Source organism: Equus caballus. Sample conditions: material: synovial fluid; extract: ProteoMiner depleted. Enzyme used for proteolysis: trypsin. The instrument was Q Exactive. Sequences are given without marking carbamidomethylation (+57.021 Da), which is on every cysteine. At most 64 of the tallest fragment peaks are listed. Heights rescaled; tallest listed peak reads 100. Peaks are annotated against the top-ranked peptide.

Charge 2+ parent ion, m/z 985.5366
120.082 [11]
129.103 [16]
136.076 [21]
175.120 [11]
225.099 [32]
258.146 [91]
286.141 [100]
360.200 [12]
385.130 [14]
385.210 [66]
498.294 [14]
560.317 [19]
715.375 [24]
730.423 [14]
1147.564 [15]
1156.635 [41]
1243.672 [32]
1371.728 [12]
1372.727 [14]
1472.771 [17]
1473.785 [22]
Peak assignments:
m/z 286.141: b3
m/z 258.146: a3
m/z 385.210: b4
m/z 1156.635: y11
m/z 1243.672: y12
m/z 1473.785: y14 13C
m/z 560.317: y5
m/z 1472.771: y14
m/z 730.423: y7
m/z 498.294: b5
m/z 1372.727: y13 13C
m/z 360.200: y3
m/z 1371.728: y13
m/z 175.120: y1
Best candidate: GDIVLTQSPESLAVSLGQR (prob. 0.99)
PTMs: none; Elemental formula: C84H144N24O30; Monoisotopic mass: 1969.0480 Da; Precursor error: +5.4 ppm; Cleavages seen: 10 of 18; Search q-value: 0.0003; Neutral mass: 1969.059 Da; Specificity: one end was not made by the enzyme; Stretches of unproven order: G1-I3, P9-L12, A13-V14, S15-L16, G17-Q18